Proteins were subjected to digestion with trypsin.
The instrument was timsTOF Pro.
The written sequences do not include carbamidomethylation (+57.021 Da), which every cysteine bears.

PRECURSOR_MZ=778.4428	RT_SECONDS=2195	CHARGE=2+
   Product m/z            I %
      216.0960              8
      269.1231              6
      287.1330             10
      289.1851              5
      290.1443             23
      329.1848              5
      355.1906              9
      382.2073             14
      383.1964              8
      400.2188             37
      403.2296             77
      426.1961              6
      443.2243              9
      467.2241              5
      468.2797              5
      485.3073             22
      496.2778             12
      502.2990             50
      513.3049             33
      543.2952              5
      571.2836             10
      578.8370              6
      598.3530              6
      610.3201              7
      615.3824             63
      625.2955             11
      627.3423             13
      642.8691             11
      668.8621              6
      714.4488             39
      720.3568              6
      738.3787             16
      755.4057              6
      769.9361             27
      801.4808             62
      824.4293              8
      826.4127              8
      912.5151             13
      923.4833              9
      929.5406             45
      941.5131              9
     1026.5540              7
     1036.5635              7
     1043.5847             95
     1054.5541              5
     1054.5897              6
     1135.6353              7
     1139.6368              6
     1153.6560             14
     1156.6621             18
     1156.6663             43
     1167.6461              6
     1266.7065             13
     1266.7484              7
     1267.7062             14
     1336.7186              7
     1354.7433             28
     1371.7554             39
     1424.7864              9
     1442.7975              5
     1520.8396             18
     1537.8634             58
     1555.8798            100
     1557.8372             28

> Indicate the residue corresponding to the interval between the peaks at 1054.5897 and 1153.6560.
A residue mass of 99.0684, that of valine (V), matches the observed gap of 99.0663.

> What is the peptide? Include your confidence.
#1 IASQLNQSVLVIDR: confident, 99%

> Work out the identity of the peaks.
{"int. SQ": 216.0960, "int. ASQ-H2O": 269.1231, "int. ASQ": 287.1330, "y2": 290.1443, "b4-H2O": 382.2073, "b4-NH3": 383.1964, "b4": 400.2188, "y3": 403.2296, "int. SQLN": 443.2243, "a5": 485.3073, "b5-NH3": 496.2778, "y4": 502.2990, "b5": 513.3049, "y10++": 578.8370, "y5-NH3": 598.3530, "b6-NH3": 610.3201, "y5": 615.3824, "b6": 627.3423, "y11++": 642.8691, "y6": 714.4488, "b7-NH3": 738.3787, "b7": 755.4057, "parent-NH3++": 769.9361, "y7": 801.4808, "b8-H2O": 824.4293, "y8-NH3": 912.5151, "b9-H2O": 923.4833, "y8": 929.5406, "b9": 941.5131, "y9-NH3": 1026.5540, "y9": 1043.5847, "b10": 1054.5897, "b11-H2O": 1135.6353, "y10-NH3": 1139.6368, "b11": 1153.6560, "y10": 1156.6663, "y11-H2O": 1266.7065, "b12": 1266.7484, "y11-NH3": 1267.7062, "y12-NH3": 1354.7433, "y12": 1371.7554, "y13-H2O": 1424.7864, "y13": 1442.7975, "parent": 1555.8798}

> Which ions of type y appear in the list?
y2, y3, y4, y5, y6, y7, y8, y9, y10, y11, y12 and y13.

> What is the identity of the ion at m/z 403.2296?
What appears at m/z 403.2296 is y3, namely the last 3 residues (IDR), charge 1+.